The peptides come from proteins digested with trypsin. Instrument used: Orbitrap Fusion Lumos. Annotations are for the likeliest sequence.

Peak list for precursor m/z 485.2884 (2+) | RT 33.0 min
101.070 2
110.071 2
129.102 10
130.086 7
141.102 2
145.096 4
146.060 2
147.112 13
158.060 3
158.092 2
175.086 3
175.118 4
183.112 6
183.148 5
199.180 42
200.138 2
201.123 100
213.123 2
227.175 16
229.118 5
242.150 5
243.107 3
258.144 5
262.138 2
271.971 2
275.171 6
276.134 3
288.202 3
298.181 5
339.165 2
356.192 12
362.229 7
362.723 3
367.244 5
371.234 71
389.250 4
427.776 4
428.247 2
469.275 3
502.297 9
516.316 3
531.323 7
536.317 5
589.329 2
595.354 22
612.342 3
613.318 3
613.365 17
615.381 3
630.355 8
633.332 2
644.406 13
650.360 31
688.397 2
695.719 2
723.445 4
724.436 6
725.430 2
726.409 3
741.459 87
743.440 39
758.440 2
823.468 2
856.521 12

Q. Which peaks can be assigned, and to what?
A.
129.102 → y1-H2O
130.086 → y1-NH3
147.112 → y1
201.123 → a2
229.118 → b2
262.138 → y2
298.181 → b5 2+
362.229 → y6-H2O 2+
362.723 → y6-NH3 2+
367.244 → internal PIR
371.234 → y6 2+
427.776 → y7 2+
531.323 → y4
595.354 → b5
644.406 → y5
723.445 → y6-H2O
724.436 → y6-NH3
741.459 → y6
823.468 → b7

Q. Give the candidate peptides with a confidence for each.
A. DLPIRLDK (0.99)
Probably co-isolated: LLLQNLQK (2+, m/z 485.31): b2 227.175, y2 275.171, y4 502.297, y5 630.355, y6 743.440, y7 856.521